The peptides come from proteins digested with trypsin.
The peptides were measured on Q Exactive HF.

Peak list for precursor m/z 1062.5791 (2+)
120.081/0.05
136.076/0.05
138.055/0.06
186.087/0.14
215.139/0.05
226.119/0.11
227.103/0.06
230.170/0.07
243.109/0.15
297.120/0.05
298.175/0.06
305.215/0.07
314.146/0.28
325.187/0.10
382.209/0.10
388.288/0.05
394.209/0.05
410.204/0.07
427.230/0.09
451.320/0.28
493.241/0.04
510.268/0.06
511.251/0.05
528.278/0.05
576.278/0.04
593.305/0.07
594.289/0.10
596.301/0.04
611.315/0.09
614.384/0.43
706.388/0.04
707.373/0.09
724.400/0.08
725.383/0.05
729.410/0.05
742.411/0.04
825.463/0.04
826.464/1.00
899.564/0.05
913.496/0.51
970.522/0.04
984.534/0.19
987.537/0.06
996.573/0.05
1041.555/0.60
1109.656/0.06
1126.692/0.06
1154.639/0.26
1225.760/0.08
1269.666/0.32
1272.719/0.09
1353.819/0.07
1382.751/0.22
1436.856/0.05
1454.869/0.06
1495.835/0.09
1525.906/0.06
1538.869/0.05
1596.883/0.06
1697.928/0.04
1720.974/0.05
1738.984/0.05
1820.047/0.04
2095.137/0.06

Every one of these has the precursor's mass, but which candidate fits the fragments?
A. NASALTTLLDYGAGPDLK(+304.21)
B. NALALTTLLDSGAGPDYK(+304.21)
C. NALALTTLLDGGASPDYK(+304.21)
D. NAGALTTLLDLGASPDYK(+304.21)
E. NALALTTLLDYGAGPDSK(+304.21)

Candidate D, NAGALTTLLDLGASPDYK(+304.21).

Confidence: secure, 99%
Peak labels:
imm(Y): 136.076
b2: 186.087
int(LT): 215.139
b3: 243.109
b4-NH3: 297.120
cleaved tag: 305.215
b4: 314.146
b5-NH3: 410.204
b5: 427.230
y1: 451.320
b6-H2O: 510.268
b6-NH3: 511.251
b6: 528.278
b7-H2O: 611.315
y2: 614.384
b8-H2O: 724.400
b8-NH3: 725.383
y3: 729.410
b8: 742.411
y4: 826.464
y5: 913.496
b10: 970.522
y6: 984.534
y7: 1041.555
y8: 1154.639
y9: 1269.666
y10: 1382.751
y11: 1495.835
y12: 1596.883
y13: 1697.928